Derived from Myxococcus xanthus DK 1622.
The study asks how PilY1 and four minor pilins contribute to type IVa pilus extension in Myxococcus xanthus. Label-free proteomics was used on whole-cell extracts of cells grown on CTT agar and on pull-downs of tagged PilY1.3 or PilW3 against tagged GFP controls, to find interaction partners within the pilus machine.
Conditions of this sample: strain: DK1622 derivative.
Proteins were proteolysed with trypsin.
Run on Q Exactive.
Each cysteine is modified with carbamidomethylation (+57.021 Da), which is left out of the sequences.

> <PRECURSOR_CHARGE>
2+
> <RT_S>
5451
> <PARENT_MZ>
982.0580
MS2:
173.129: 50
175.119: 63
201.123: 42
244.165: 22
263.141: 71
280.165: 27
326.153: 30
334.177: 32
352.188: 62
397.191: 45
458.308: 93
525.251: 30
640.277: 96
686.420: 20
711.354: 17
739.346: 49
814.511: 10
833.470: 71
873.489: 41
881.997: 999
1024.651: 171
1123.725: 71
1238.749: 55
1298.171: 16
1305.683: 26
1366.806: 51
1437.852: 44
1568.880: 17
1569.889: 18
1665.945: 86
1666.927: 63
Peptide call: SLPPMAQDVPLKLDAVLR
Certainty: firm, 99%
Formula: C88H151N23O25S | Precursor mass error: +2.2 ppm | Backbone bonds with an ion: 12 of 17 | Organism: Myxococcus xanthus | Precursor neutral mass: 1962.101 Da | Order not fixed by the main ion series: S1-L2, P10-L11, L13-D14, A15-L17
Fragment ions: 175.12 = y1, 458.31 = y4, 686.42 = y6, 814.51 = y7, 1024.65 = y9, 1123.73 = y10, 1238.75 = y11, 1366.81 = y12, 1437.85 = y13, 1568.88 = y14, 1665.95 = y15, 833.47 = y15(2+), 882.00 = y16(2+), 201.12 = b2, 873.49 = y16-NH3(2+), 280.17 = b3-H2O, 173.13 = a2, 326.15 = int. PPM, 397.19 = int. PPMA, 525.25 = int. PPMAQ, 640.28 = int. PPMAQD, 1569.89 = y14 iso1